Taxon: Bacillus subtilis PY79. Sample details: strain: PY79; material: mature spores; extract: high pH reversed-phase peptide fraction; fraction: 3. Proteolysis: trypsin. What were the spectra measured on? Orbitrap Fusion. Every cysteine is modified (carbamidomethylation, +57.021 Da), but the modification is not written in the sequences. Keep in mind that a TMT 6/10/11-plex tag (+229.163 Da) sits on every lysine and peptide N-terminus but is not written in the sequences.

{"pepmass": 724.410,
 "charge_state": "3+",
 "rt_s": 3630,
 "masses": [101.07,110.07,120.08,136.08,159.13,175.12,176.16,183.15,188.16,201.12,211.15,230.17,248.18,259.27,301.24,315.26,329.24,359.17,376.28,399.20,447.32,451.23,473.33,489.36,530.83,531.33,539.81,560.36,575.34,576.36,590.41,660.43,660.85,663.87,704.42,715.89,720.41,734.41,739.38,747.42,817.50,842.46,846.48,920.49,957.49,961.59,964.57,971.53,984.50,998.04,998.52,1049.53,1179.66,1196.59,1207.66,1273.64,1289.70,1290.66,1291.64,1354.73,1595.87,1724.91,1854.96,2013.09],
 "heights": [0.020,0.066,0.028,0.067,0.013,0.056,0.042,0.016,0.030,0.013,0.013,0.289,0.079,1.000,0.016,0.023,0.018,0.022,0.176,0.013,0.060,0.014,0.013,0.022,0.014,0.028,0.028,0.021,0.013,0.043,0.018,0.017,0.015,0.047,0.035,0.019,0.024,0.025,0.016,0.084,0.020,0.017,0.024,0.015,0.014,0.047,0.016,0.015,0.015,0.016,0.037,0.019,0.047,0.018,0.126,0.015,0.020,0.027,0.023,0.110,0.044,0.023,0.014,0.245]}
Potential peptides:
* SSSKTEEFLQEAK	99%
Calculated mass: 2170.2090 Da; Share of listed intensity explained: 31%; Backbone bonds with an ion: 7 of 12; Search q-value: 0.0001; Species: Bacillus subtilis; Residues the ladder does not order: S1-E6
Assignments:
m/z 101.07: Q immonium
m/z 120.08: F immonium
m/z 230.17: tag ion
m/z 376.28: y(1)
m/z 447.32: y(2)
m/z 539.81: b(6)²⁺
m/z 576.36: y(3)
m/z 704.42: y(4)
m/z 734.41: b(9)²⁺
m/z 817.50: y(5)
m/z 964.57: y(6)
m/z 1179.66: a(7)
m/z 1207.66: b(7)
m/z 1354.73: b(8)
m/z 1595.87: b(10)
m/z 1724.91: b(11)